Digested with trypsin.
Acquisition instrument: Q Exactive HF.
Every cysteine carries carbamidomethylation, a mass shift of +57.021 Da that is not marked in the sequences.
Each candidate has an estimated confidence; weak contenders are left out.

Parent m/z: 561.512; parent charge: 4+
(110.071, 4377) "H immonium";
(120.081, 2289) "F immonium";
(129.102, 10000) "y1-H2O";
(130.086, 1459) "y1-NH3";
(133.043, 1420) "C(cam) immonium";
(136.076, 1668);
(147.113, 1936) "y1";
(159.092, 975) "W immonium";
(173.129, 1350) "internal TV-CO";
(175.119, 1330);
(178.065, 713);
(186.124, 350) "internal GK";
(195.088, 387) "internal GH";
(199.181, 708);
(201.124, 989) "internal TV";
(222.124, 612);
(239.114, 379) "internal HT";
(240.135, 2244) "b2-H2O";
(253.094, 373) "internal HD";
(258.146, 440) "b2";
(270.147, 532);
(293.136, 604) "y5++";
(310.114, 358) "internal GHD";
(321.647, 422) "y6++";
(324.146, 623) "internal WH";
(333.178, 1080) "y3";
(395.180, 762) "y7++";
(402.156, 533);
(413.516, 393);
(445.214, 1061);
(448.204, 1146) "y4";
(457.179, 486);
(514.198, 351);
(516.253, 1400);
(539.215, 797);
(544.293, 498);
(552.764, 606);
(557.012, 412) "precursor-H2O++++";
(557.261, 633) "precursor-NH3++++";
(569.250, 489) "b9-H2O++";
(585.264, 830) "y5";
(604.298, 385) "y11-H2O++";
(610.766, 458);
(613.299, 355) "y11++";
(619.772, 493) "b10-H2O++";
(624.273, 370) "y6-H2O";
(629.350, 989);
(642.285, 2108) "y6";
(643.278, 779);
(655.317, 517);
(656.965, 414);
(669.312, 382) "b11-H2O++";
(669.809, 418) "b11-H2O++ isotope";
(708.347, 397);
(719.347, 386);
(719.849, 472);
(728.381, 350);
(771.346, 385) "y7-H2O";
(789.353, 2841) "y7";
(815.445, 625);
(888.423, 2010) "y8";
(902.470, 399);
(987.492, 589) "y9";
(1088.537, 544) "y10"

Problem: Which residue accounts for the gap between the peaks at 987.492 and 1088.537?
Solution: Observed 101.045, residue mass 101.048, matched to threonine (T).

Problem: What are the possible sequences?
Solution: EKCNDGKWHTVVFGHDGEK
Confidence: 99%
Other possibilities: none found

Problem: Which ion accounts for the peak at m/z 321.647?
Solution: For m/z 321.647, the assignment is y6++: the last 6 residues (GHDGEK), charge 2+.